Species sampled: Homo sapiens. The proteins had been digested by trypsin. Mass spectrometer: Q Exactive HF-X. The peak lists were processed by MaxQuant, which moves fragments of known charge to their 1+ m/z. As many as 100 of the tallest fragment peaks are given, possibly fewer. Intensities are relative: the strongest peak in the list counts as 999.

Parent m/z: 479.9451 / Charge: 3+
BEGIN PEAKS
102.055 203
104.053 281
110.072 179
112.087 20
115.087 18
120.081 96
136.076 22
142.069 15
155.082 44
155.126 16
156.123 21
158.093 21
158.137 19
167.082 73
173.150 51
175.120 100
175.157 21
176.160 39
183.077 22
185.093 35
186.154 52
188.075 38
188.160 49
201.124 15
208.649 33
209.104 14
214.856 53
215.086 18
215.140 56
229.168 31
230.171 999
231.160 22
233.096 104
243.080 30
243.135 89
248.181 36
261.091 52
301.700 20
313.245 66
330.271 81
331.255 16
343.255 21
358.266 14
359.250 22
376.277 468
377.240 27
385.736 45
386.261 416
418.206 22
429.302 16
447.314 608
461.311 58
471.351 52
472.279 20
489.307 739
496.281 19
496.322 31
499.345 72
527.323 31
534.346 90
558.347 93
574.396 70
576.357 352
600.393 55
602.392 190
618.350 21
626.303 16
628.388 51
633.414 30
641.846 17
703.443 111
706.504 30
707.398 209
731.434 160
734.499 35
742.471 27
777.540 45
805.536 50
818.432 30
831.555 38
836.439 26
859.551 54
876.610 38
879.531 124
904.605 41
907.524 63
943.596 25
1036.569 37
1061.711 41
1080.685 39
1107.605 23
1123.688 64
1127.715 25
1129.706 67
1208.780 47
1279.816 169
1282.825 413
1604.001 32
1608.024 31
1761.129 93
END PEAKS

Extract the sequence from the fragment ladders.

The precursor sits at m/z 479.9451 with charge 3+, so the neutral mass is 1436.813 Da.

y-ion series, C-terminus onward, starting at 19.018 (water plus a proton):
y1 376.277: +357.259 = K(+229.16)
y2 447.314: +71.037 = A
y3 576.357: +129.043 = E
y4 707.398: +131.041 = M
y5 836.439: +129.041 = E
Final y -> MH+: 601.38 = a gap that this step does not resolve

Stepping through the b ions from the N-terminus, beginning from a proton (1.007):
b2 489.307: +488.300 = perhaps K(+229.16) + M (order unknown)
b3 602.392: +113.085 = L/I
b4 731.434: +129.042 = E

Combined: <gap 488.300>LEMEAK(+229.16). These steps give only the mass of each gap. Mass does not tell L from I, so L stands for either.

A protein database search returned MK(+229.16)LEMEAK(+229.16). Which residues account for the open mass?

488.300: MK(+229.16), 488.298 by calculation
The peptide's calculated mass is 1436.814 Da.

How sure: firm
Fragment annotation: 230.171 is intact tag, 489.307 is b2, 447.314 is y2, 376.277 is y1, 576.357 is y3, 104.053 is immonium M, 707.398 is y4, 102.055 is immonium E, 602.392 is b3, 731.434 is b4, 703.443 is a4, 558.347 is y3-H2O, 574.396 is a3, 461.311 is a2, 600.393 is internal-K(+229.16)LE, 818.432 is y5-H2O, 836.439 is y5, 359.250 is y1-NH3, 301.700 is b3 2+, 472.279 is b2-NH3, 429.302 is y2-H2O, 358.266 is y1-H2O